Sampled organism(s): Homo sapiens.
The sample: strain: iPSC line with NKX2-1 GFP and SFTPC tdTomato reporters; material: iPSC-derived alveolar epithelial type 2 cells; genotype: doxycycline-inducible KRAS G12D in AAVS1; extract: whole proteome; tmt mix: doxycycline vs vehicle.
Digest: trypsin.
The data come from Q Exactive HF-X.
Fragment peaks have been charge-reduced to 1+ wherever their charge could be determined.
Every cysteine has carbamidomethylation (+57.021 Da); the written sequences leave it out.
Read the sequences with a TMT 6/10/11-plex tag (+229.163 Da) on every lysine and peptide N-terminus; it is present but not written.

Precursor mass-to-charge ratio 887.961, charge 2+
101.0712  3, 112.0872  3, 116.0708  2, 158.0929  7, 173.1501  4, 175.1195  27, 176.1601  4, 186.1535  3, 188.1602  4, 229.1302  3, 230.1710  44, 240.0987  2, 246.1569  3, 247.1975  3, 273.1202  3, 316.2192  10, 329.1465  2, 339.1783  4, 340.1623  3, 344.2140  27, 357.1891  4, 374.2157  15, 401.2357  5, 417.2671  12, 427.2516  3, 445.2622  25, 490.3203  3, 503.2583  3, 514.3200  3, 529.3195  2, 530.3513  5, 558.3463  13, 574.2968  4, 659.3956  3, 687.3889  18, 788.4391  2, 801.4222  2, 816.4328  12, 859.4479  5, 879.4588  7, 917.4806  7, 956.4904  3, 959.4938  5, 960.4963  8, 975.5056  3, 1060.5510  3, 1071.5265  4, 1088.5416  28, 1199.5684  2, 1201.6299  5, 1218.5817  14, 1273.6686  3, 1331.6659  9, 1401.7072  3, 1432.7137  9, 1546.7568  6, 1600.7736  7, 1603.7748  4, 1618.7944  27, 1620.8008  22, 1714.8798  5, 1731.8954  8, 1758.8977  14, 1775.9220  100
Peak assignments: 175.1195 y1+; 246.1569 y2+; 374.2157 y3+; 503.2583 y4+; 574.2968 y5+; 801.4222 y7+; 959.4938 y9+; 344.2140 b1+; 445.2622 b2+; 558.3463 b3+; 687.3889 b4+; 816.4328 b5+; 917.4806 b6+; 1088.5416 b8+; 1201.6299 b9+; 1401.7072 b11+; 158.0929 y1-NH3+; 229.1302 y2-NH3+; 357.1891 y3-NH3+; 1199.5684 y11-H2O+; 427.2516 b2-H2O+; 956.4904 b7-H2O+; 1071.5265 b8-NH3+; 316.2192 a1+; 417.2671 a2+; 530.3513 a3+; 659.3956 a4+; 788.4391 a5+; 1060.5510 a8+; 273.1202 int TGN; 329.1465 int AEQ; 101.0712 immonium Q; 112.0872 immonium R-NH3; 230.1710 intact tag
Ranked matches:
1. NTIEETGNLAEQAR (prob. 99%)
Modifications: only the fixed ones
Matched intensity: 52%
Backbone bonds with an ion: 13 of 13
Protein match: Laminin subunit gamma-1 (LAMC1, P11047)
Organism: Homo sapiens
Residues the ladder does not order: none